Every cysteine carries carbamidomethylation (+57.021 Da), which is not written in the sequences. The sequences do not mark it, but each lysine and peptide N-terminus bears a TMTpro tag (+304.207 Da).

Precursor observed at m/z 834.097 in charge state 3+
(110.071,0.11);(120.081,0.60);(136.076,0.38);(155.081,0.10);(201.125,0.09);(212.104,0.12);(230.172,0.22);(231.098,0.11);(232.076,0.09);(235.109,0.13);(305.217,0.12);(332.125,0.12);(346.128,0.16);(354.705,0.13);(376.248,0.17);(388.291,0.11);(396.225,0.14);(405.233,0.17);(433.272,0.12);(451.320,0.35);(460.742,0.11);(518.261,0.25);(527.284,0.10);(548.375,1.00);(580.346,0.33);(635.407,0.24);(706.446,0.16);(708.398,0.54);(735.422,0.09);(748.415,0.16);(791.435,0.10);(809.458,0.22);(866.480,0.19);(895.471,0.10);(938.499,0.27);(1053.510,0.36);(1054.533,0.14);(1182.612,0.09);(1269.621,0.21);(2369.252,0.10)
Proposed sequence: AGFQTEDFSLYACASPK
Assignment confidence: confident, 99%
Could also be: none in contention
Modified residues: only the fixed ones
Formula: C100[13C]14H172N22[15N]4O34S
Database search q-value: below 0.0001
Source protein: Serine/threonine-protein kinase B-raf (Braf, P28028)
Position in protein: 721-737
Neutral mass: 2499.269 Da
Order not shown by the fragments: F8-A12
Annotated peaks: 120.081 is immonium F; 136.076 is immonium Y; 201.125 is internal-SL; 231.098 is internal-TE; 232.076 is internal-AC; 235.109 is internal-FS; 305.217 is tag ion; 346.128 is internal-TED; 376.248 is b1; 433.272 is b2; 451.320 is y1; 460.742 is y6-NH3^2+; 548.375 is y2; 580.346 is b3; 635.407 is y3; 706.446 is y4; 708.398 is b4; 791.435 is b5-H2O; 809.458 is b5; 866.480 is y5; 938.499 is b6; 1053.510 is b7; 1269.621 is b9-H2O

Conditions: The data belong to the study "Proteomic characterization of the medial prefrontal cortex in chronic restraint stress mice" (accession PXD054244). This sample is of Mus musculus origin. Recorded for this sample: material: medial prefrontal cortex. Proteins were subjected to digestion with trypsin. The mass spectrometer used for acquisition was Orbitrap Fusion Lumos.